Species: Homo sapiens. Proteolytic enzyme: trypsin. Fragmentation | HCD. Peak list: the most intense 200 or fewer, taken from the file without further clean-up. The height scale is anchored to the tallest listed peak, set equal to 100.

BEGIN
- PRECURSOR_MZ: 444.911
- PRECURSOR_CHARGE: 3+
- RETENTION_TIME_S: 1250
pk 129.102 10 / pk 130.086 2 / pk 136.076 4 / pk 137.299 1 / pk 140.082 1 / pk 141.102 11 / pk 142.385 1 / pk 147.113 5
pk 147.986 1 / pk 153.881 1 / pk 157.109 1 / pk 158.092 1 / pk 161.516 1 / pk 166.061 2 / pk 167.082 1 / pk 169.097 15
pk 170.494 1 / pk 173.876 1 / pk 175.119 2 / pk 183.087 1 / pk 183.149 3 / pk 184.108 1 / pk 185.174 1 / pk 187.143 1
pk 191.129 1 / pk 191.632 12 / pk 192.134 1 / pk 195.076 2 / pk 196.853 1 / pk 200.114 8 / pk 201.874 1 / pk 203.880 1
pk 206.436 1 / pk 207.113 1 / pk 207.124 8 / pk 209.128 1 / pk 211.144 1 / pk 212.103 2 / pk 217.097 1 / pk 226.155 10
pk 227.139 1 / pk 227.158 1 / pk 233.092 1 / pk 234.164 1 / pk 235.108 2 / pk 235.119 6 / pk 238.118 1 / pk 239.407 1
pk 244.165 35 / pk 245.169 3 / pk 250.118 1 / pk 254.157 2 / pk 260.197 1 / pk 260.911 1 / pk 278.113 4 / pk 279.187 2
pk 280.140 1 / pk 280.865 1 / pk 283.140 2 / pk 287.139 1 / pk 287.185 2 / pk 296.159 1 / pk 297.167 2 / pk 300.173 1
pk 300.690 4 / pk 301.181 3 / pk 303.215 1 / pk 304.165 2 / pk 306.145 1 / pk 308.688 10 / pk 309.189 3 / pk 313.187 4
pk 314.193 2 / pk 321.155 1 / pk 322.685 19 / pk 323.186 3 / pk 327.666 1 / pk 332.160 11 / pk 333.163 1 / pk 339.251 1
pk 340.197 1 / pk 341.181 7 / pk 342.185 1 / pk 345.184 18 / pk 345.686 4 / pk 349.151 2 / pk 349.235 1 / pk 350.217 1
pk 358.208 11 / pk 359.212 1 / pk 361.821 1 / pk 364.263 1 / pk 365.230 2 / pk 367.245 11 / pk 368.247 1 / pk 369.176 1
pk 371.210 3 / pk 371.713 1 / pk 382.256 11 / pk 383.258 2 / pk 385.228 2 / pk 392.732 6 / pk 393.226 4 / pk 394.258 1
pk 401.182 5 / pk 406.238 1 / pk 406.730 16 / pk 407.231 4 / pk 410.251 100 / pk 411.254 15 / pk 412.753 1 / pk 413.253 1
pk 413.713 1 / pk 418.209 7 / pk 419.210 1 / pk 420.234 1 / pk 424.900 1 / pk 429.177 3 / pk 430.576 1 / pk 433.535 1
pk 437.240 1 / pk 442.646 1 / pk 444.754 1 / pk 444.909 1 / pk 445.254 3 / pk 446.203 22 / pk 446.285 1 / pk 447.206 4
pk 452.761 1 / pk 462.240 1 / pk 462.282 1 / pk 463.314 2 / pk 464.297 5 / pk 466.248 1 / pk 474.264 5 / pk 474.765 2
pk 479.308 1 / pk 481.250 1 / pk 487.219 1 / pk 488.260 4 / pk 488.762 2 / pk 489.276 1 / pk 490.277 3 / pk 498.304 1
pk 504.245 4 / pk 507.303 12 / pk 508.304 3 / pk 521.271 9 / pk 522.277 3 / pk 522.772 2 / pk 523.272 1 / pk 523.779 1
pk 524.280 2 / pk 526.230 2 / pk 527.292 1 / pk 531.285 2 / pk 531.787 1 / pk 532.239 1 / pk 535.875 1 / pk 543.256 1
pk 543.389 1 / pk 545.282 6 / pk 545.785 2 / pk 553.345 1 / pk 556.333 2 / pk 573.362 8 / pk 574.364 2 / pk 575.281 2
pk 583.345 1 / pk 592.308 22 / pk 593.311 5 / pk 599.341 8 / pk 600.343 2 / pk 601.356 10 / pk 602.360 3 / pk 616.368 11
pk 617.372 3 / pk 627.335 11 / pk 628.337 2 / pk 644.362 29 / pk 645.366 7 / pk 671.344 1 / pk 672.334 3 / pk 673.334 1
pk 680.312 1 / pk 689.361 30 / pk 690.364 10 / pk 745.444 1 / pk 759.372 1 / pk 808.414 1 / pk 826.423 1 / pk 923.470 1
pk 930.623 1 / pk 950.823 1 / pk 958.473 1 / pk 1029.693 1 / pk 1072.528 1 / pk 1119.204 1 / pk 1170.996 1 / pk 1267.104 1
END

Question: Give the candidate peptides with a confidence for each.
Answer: [+43.0058]-RPIPHPAYNPK, secure

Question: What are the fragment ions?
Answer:
b3	410.251
y2	244.165
y6	689.361
b5	644.362
int. PAYN	446.203
y5	592.308
b5++	322.685
y6++	345.184
b7++	406.730
b3 M+1	411.254
int. PA	169.097
b4	507.303
y3	358.208
b5-NH3	627.335
int. PAY	332.160
a5	616.368
int. PA-CO	141.102
a3	382.256
y6 M+1	690.364
y2-H2O	226.155
y1-H2O	129.102
y4	521.271
b1	200.114
int. PH-CO	207.124
y3-NH3	341.181
b5 M+1	645.366
int. PH	235.119
b9++	545.282
y5 M+1	593.311
y1	147.113
int. YN	278.113
immonium Y	136.076
int. PAYN M+1	447.206
b7++ M+1	407.231
b8++	488.260
y6++ M+1	345.686
b3-NH3	393.226
y4-NH3	504.245
a5 M+1	617.372
y6-NH3	672.334
b4-NH3	490.277
int. PI-CO	183.149
b5++ M+1	323.186
y4 M+1	522.277
b4 M+1	508.304
b6++	371.210
y2 M+1	245.169
int. PIPH	445.254
b9++ M+1	545.785
y1-NH3	130.086
int. AY	235.108
b8++ M+1	488.762
int. AYN	349.151
a3 M+1	383.258
b4++	254.157
int. NP	212.103
y5-NH3	575.281
b5-NH3 M+1	628.337
b2	297.167
int. PAYNP	543.256
int. PAY M+1	333.163
b2-H2O++	140.082
int. YN-CO	250.118
a4	479.308
y3 M+1	359.212
y7	826.423
b6++ M+1	371.713
precursor+++	444.909
y8	923.470
b2-NH3	280.140
y8++	462.240
int. PHPAYN	680.312
y3-H2O	340.197
y6-NH3 M+1	673.334
int. AY-CO	207.113
int. PI	211.144
b9-NH3	1072.528
y7++	413.713
y3-NH3 M+1	342.185
y2-H2O M+1	227.158
y2-NH3	227.139
int. NP-CO	184.108

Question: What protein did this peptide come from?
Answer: Granzyme H (GZMH, P20718), residues 93 to 103 (not unique: other genes encoding it, 1).